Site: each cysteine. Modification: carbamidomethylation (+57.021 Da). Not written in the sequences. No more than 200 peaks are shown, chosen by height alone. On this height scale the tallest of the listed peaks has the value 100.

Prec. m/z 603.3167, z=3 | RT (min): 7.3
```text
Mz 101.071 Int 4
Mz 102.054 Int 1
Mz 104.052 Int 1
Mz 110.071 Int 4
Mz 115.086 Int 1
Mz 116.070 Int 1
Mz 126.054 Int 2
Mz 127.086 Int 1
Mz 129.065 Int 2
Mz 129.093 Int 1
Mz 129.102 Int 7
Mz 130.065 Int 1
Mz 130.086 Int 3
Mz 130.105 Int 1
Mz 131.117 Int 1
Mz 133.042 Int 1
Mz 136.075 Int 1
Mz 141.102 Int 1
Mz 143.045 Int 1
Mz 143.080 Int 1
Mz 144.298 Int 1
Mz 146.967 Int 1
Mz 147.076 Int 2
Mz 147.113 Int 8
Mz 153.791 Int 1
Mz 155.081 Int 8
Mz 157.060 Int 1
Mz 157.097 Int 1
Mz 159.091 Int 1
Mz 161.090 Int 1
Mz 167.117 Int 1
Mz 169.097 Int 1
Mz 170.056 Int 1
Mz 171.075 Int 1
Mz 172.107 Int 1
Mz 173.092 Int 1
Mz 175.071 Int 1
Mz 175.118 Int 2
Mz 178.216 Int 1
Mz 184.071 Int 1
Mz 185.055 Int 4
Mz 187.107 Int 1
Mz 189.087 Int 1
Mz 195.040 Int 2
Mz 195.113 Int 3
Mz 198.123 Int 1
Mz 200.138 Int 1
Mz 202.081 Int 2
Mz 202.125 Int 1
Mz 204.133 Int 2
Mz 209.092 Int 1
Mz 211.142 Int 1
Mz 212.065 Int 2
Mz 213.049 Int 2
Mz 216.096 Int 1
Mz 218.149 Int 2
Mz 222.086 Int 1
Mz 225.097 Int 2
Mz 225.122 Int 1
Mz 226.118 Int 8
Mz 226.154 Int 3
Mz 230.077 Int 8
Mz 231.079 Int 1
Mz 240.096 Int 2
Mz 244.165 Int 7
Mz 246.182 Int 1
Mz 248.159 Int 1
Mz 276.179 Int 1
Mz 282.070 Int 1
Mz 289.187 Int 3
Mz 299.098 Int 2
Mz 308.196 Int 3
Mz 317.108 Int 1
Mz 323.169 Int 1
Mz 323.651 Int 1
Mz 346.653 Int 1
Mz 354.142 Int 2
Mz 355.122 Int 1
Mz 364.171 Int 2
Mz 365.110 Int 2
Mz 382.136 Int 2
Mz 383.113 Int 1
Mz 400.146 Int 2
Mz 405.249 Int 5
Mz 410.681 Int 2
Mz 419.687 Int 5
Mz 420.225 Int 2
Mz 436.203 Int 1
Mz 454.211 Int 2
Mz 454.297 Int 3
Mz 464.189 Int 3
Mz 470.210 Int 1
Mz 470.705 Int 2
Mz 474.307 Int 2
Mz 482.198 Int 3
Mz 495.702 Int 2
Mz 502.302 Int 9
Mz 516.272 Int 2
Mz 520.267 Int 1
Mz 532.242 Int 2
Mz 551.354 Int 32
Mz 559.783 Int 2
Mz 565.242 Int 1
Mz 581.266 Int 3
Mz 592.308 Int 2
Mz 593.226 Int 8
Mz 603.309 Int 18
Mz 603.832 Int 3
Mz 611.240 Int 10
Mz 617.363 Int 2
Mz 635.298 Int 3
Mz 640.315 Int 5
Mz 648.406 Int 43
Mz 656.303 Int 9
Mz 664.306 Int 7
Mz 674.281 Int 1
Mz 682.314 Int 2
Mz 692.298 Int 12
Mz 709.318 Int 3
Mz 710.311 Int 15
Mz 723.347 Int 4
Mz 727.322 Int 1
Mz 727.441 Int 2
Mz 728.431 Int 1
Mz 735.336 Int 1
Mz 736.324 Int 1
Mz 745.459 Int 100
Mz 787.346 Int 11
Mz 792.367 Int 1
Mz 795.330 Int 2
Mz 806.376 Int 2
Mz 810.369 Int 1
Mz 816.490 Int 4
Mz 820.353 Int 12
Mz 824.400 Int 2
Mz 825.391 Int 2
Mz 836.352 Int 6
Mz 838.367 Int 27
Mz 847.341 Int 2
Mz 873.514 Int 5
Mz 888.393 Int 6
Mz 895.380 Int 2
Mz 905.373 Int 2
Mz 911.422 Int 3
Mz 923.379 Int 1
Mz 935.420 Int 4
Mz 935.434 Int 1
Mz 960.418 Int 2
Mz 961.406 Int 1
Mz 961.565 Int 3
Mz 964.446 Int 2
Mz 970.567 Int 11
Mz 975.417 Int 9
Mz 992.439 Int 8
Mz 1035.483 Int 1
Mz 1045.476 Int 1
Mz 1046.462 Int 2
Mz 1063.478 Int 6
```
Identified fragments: 147.113 is y1, 244.165 is y2, 454.297 is y4, 551.354 is y5, 276.179 is y5^2+, 648.406 is y6, 745.459 is y7, 816.490 is y8, 873.514 is y9, 970.567 is y10, 482.198 is b4, 611.240 is b5, 710.311 is b6, 838.367 is b7, 419.687 is b7^2+, 935.420 is b8, 992.439 is b9, 1063.478 is b10, 532.242 is b10^2+, 129.102 is y1-H2O, 130.086 is y1-NH3, 226.154 is y2-H2O, 728.431 is y7-NH3, 240.096 is b2-H2O, 464.189 is b4-H2O, 593.226 is b5-H2O, 692.298 is b6-H2O, 346.653 is b6-H2O^2+, 820.353 is b7-H2O, 410.681 is b7-H2O^2+, 975.417 is b9-NH3, 1045.476 is b10-H2O, 102.054 is a1, 682.314 is a6, 810.369 is a7, 964.446 is a9, 1035.483 is a10, 127.086 is int PG-CO, 129.065 is int GA, 141.102 is int AP-CO, 155.081 is int PG, 167.117 is int PP-CO, 169.097 is int AP, 195.113 is int PP, 198.123 is int QP-CO, 211.142 is int PL, 216.096 is int QS, 225.097 is int SH, 226.118 is int QP, 308.196 is int PPL, 323.169 is int PGAP, 354.142 is int SHE, 405.249 is int PPPL, 420.225 is int PGAPP, 502.302 is int PPPPL, 101.071 is immonium Q, 110.071 is immonium H, 130.105 is y1-H2O isotope
Match: EQSHEVQPGAPPPPLPK
P(correct): 99%
PTMs: none | Elemental formula: C81H126N22O25 | Calculated mass: 1806.9264 Da | Precursor mass error: +1.0 ppm | Matched intensity: 67% | Bond coverage: 12 of 16 | Precursor neutral mass: 1806.928 Da | Residues the ladder does not order: E1-H4, P14-L15

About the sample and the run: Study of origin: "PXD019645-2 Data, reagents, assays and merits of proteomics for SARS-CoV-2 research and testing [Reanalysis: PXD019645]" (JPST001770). The enzyme used for digestion was trypsin. Instrument: Orbitrap Fusion Lumos.